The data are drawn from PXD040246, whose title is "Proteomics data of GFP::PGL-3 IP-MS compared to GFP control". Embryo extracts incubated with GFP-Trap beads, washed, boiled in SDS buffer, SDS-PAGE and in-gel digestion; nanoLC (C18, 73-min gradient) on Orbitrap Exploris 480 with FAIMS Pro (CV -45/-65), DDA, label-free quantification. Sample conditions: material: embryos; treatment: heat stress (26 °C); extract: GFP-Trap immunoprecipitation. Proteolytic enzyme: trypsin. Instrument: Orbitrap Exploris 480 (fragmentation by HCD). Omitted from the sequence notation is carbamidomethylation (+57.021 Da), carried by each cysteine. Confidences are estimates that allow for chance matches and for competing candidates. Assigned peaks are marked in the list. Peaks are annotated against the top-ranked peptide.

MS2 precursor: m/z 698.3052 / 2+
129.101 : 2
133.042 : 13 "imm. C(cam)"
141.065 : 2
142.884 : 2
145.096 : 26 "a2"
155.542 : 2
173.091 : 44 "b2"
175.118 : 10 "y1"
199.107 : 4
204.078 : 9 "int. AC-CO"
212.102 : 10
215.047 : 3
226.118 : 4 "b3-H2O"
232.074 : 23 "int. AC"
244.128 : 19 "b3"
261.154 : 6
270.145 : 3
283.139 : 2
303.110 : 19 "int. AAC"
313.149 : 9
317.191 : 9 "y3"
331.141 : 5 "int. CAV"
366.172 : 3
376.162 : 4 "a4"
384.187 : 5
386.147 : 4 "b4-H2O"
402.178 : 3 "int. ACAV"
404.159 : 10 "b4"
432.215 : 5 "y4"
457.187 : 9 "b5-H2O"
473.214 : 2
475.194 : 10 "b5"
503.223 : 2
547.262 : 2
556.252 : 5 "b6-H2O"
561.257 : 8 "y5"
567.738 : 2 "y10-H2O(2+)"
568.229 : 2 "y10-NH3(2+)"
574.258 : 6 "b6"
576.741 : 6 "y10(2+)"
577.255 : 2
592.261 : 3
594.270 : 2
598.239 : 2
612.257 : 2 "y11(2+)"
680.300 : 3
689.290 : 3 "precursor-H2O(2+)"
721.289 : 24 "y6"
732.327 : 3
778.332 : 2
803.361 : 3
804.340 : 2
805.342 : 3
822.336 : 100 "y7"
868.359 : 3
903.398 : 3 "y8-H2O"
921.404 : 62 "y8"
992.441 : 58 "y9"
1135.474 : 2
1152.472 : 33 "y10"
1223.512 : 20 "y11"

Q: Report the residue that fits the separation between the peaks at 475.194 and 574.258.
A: The residue mass of valine (V) is 99.068, which matches the gap of 99.064.

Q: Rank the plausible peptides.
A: TAACAVTCEDAAR [0.99]

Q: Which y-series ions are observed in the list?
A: y1, y3, y4, y5, y6, y7, y8, y9, y10 and y11.

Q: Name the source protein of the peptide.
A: tRNA (cytosine(34)-C(5))-methyltransferase (nsun-2, Q9BL15), residues 225 to 237.

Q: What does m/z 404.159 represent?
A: mz=404.159; ion=b4; description=the first 4 residues (TAAC), charge 1+